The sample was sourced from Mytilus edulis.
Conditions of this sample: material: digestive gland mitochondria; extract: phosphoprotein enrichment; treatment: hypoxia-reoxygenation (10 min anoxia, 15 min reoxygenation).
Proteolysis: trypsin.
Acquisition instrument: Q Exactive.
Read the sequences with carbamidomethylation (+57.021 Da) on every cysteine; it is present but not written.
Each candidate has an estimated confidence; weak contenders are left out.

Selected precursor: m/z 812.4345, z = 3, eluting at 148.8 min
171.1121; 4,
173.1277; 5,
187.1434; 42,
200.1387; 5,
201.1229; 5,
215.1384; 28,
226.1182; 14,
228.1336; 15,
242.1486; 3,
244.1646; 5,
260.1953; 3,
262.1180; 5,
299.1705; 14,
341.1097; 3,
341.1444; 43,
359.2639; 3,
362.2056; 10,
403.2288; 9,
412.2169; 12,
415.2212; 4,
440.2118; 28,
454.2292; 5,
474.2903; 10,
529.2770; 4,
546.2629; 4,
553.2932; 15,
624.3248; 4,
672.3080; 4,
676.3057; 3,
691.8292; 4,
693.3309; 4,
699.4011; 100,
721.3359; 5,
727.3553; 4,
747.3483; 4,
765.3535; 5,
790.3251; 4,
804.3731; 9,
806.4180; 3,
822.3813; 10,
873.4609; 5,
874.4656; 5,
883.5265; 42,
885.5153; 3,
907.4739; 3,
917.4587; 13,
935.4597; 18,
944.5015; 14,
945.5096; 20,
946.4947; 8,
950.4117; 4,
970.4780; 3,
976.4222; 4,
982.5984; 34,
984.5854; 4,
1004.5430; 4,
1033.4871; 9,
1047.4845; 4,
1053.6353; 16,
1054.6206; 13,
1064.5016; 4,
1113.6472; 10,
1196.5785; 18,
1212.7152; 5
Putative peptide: TLFAGGM(ox)AGIFNWAVALPQDVLK
Assignment confidence: 0.99
Theoretical neutral mass: 2434.2719 Da
Precursor error: +4.0 ppm
Matched intensity: 68%
Backbone bonds with an ion: 13 of 22
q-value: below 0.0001
From protein: SLC25A20_29 (MEDL_25541, A0A8S3RPJ2)
Protein positions: 209-231
Species: Mytilus edulis
Neutral mass: 2434.282 Da
Assigned peaks:
171.1121; 4 <GI internal>,
173.1277; 5 <unassigned>,
187.1434; 42 <a2>,
200.1387; 5 <unassigned>,
201.1229; 5 <unassigned>,
215.1384; 28 <b2>,
226.1182; 14 <PQ internal>,
228.1336; 15 <unassigned>,
242.1486; 3 <AGI internal>,
244.1646; 5 <unassigned>,
260.1953; 3 <y2>,
262.1180; 5 <FN internal>,
299.1705; 14 <unassigned>,
341.1097; 3 <unassigned>,
341.1444; 43 <PQD internal>,
359.2639; 3 <y3>,
362.2056; 10 <b3>,
403.2288; 9 <unassigned>,
412.2169; 12 <unassigned>,
415.2212; 4 <unassigned>,
440.2118; 28 <PQDV internal>,
454.2292; 5 <LPQD internal>,
474.2903; 10 <y4>,
529.2770; 4 <b6-H2O>,
546.2629; 4 <unassigned>,
553.2932; 15 <PQDVL internal>,
624.3248; 4 <unassigned>,
672.3080; 4 <unassigned>,
676.3057; 3 <b7-H2O>,
691.8292; 4 <unassigned>,
693.3309; 4 <unassigned>,
699.4011; 100 <y6>,
721.3359; 5 <unassigned>,
727.3553; 4 <unassigned>,
747.3483; 4 <b8-H2O>,
765.3535; 5 <b8>,
790.3251; 4 <unassigned>,
804.3731; 9 <b9-H2O>,
806.4180; 3 <parent-H2O+++>,
822.3813; 10 <b9>,
873.4609; 5 <unassigned>,
874.4656; 5 <unassigned>,
883.5265; 42 <y8>,
885.5153; 3 <unassigned>,
907.4739; 3 <unassigned>,
917.4587; 13 <b10-H2O>,
935.4597; 18 <b10>,
944.5015; 14 <unassigned>,
945.5096; 20 <unassigned>,
946.4947; 8 <unassigned>,
950.4117; 4 <unassigned>,
970.4780; 3 <unassigned>,
976.4222; 4 <unassigned>,
982.5984; 34 <y9>,
984.5854; 4 <unassigned>,
1004.5430; 4 <unassigned>,
1033.4871; 9 <unassigned>,
1047.4845; 4 <unassigned>,
1053.6353; 16 <y10>,
1054.6206; 13 <unassigned>,
1064.5016; 4 <unassigned>,
1113.6472; 10 <unassigned>,
1196.5785; 18 <b12>,
1212.7152; 5 <unassigned>